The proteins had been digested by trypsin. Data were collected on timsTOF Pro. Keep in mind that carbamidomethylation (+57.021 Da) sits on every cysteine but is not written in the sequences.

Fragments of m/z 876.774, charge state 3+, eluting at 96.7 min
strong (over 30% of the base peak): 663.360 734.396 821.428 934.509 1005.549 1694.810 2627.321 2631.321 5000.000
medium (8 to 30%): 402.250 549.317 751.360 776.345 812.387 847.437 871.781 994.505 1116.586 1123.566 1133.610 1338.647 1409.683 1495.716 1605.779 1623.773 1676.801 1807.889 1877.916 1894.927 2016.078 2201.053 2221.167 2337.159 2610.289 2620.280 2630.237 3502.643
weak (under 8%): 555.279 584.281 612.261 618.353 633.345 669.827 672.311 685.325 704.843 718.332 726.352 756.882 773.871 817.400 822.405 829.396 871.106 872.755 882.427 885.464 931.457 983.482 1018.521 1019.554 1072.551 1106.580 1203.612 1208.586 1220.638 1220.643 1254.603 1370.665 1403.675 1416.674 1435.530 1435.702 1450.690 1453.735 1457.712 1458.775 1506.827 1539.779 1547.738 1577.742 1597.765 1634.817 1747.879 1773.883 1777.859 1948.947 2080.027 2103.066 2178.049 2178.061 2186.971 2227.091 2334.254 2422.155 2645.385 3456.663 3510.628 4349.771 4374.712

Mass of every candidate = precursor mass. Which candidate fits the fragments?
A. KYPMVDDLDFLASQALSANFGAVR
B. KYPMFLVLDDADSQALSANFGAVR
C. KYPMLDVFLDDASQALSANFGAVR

Choice C, KYPMLDVFLDDASQALSANFGAVR. The counts of b and y ions that match are 20 for A, 20 for B and 24 for C.

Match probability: 99%
Fragment ions: 402.250 y4; 549.317 y5; 633.345 b5; 663.360 y6; 704.843 b12++; 734.396 y7; 812.387 b14++; 821.428 y8; 847.437 b7; 871.106 precursor-NH3+++; 934.509 y9; 983.482 b18++; 994.505 b8; 1005.549 y10; 1116.586 y11-NH3; 1133.610 y11; 1203.612 y12-NH3; 1220.638 y12; 1495.716 b13; 1605.779 b14-H2O; 1623.773 b14; 1634.817 y16; 1676.801 b15-H2O; 1694.810 b15; 1807.889 b16; 1877.916 b17-NH3; 1894.927 b17; 1948.947 b18-NH3; 2080.027 b19; 2227.091 b20; 2337.159 y22